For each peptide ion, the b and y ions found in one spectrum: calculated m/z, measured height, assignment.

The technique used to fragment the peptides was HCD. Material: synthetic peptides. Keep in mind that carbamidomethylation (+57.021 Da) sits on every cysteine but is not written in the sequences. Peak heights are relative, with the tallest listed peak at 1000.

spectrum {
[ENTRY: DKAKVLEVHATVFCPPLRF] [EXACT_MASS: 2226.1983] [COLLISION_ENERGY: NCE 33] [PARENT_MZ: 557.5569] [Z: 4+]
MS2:
166.09 (I=142) <y_1>
244.13 (I=45) <b_2>
266.67 (I=28) <y_4++>
315.19 (I=368) <y_5++>
322.19 (I=19) <y_2>
364.55 (I=5) <b_10+++>
395.21 (I=24) <y_6++>
398.23 (I=44) <b_11+++>
431.25 (I=18) <b_12+++>
435.27 (I=35) <y_3>
480.27 (I=7) <b_13+++>
510.80 (I=81) <b_9++>
532.32 (I=497) <y_4>
542.33 (I=22) <b_5>
546.31 (I=124) <b_10++>
596.84 (I=342) <b_11++>
629.38 (I=1000) <y_5>
646.37 (I=329) <b_12++>
719.91 (I=203) <b_13++>
722.38 (I=11) <y_12++>
784.46 (I=22) <b_7>
789.41 (I=54) <y_6>
799.92 (I=29) <b_14++>
883.52 (I=25) <b_8>
1020.58 (I=10) <b_9>
1091.62 (I=8) <b_10>
}

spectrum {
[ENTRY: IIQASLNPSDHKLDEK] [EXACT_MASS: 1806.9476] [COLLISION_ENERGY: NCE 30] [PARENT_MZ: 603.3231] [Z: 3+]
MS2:
147.11 (I=257) <y_1>
227.18 (I=500) <b_2>
276.16 (I=340) <y_2>
355.23 (I=166) <b_3>
385.21 (I=45) <y_6++>
391.18 (I=59) <y_3>
426.27 (I=52) <b_4>
504.27 (I=144) <y_4>
534.77 (I=279) <y_9++>
591.79 (I=225) <y_10++>
648.33 (I=64) <y_11++>
691.85 (I=414) <y_12++>
727.37 (I=1000) <y_13++>
769.42 (I=181) <y_6>
791.40 (I=784) <y_14++>
847.94 (I=192) <y_15++>
1068.53 (I=527) <y_9>
1182.57 (I=176) <y_10>
}

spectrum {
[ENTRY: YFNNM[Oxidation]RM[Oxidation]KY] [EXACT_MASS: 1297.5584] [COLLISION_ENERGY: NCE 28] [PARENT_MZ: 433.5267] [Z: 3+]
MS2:
182.08 (I=54) <y_1>
310.18 (I=19) <y_2>
311.14 (I=53) <b_2>
380.68 (I=6) <y_5++>
437.70 (I=86) <y_6++>
494.72 (I=625) <y_7++>
559.25 (I=34) <b_8++>
568.25 (I=1000) <y_8++>
613.31 (I=14) <y_4>
760.35 (I=12) <y_5>
874.39 (I=23) <y_6>
}

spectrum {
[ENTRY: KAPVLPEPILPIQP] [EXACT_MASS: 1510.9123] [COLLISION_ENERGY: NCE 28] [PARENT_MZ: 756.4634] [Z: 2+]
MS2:
116.07 (I=323) <y_1>
200.14 (I=21) <b_2>
244.13 (I=171) <y_2>
297.19 (I=5) <b_3>
357.21 (I=14) <y_3>
396.26 (I=45) <b_4>
416.75 (I=50) <b_8++>
454.27 (I=396) <y_4>
473.29 (I=30) <b_9++>
509.34 (I=240) <b_5>
529.83 (I=91) <b_10++>
567.35 (I=49) <y_5>
578.36 (I=203) <b_11++>
606.40 (I=43) <b_6>
634.90 (I=43) <b_12++>
698.93 (I=113) <b_13++>
735.44 (I=120) <b_7>
777.49 (I=25) <y_7>
945.58 (I=193) <b_9>
1003.58 (I=44) <y_9>
1058.66 (I=1000) <b_10>
1116.67 (I=7) <y_10>
1155.71 (I=16) <b_11>
1268.80 (I=268) <b_12>
1312.79 (I=5) <y_12>
1396.86 (I=75) <b_13>
}

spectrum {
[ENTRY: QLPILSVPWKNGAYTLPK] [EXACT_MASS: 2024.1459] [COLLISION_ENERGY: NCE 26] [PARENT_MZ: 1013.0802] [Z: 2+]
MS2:
242.15 (I=86) <b_2>
244.17 (I=420) <y_2>
357.25 (I=26) <y_3>
452.29 (I=43) <b_4>
565.37 (I=132) <b_5>
652.40 (I=27) <b_6>
751.47 (I=131) <b_7>
784.44 (I=38) <b_14++>
863.46 (I=34) <y_8>
891.50 (I=29) <b_16++>
892.51 (I=1000) <y_16++>
1274.69 (I=699) <y_11>
1373.76 (I=34) <y_12>
1460.79 (I=134) <y_13>
1781.99 (I=48) <b_16>
}

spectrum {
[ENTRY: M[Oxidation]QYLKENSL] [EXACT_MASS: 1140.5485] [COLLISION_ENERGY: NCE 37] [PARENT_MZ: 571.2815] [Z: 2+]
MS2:
132.10 (I=495) <y_1>
219.13 (I=557) <y_2>
276.10 (I=812) <b_2>
333.18 (I=59) <y_3>
439.16 (I=1000) <b_3>
462.22 (I=46) <b_7++>
462.22 (I=46) <y_4>
552.25 (I=172) <b_4>
590.31 (I=745) <y_5>
680.34 (I=20) <b_5>
703.40 (I=326) <y_6>
809.39 (I=105) <b_6>
866.46 (I=191) <y_7>
923.43 (I=38) <b_7>
994.52 (I=19) <y_8>
}

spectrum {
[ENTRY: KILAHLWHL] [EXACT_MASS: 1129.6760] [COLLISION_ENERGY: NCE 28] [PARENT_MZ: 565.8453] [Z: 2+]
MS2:
132.10 (I=182) <y_1>
242.19 (I=149) <b_2>
269.16 (I=549) <y_2>
355.27 (I=176) <b_3>
388.71 (I=118) <y_6++>
445.26 (I=305) <y_7++>
455.24 (I=259) <y_3>
500.30 (I=991) <b_8++>
501.80 (I=271) <y_8++>
563.37 (I=132) <b_5>
568.32 (I=218) <y_4>
676.45 (I=158) <b_6>
705.38 (I=312) <y_5>
776.42 (I=503) <y_6>
862.53 (I=349) <b_7>
889.50 (I=1000) <y_7>
1002.59 (I=328) <y_8>
}

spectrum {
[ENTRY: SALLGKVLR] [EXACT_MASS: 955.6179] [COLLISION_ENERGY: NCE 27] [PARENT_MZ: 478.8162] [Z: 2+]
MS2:
159.08 (I=161) <b_2>
175.12 (I=103) <y_1>
272.16 (I=611) <b_3>
286.70 (I=21) <y_5++>
288.20 (I=37) <y_2>
343.24 (I=232) <y_6++>
385.24 (I=77) <b_4>
387.27 (I=106) <y_3>
399.78 (I=618) <y_7++>
435.30 (I=169) <y_8++>
442.27 (I=26) <b_5>
515.37 (I=105) <y_4>
570.36 (I=21) <b_6>
572.39 (I=1000) <y_5>
669.43 (I=24) <b_7>
685.47 (I=612) <y_6>
782.51 (I=31) <b_8>
798.56 (I=189) <y_7>
}